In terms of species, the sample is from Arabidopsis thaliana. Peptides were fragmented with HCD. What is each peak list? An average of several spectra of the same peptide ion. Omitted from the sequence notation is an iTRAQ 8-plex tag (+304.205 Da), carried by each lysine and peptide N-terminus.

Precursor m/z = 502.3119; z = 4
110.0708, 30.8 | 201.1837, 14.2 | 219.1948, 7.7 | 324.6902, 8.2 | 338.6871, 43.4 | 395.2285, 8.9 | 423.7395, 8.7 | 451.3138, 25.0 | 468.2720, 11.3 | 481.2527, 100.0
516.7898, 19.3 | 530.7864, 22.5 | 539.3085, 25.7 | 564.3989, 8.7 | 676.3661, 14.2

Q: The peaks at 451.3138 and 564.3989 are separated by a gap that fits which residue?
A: Here the gap is 113.0851, a match for leucine or isoleucine (L/I) with its residue mass of 113.0841.

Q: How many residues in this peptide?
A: It has 13 residues.

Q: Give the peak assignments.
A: 451.31 (y1 +K), 564.40 (y2 +I), 468.27 (b1 +Y), 539.31 (b2 +A), 676.37 (b3 +H), 338.69 (b3(2+)), 395.23 (b4(2+) +I), 423.74 (b5(2+) +G), 481.25 (b6(2+) +D), 530.79 (b7(2+) +V), 110.07 (Imm-H)

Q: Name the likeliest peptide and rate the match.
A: {"YAHIGDVIVAVIK": "confident, 99%"}

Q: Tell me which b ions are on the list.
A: b1, b2, b3, b4, b5, b6 and b7.

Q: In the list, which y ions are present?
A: y1 and y2.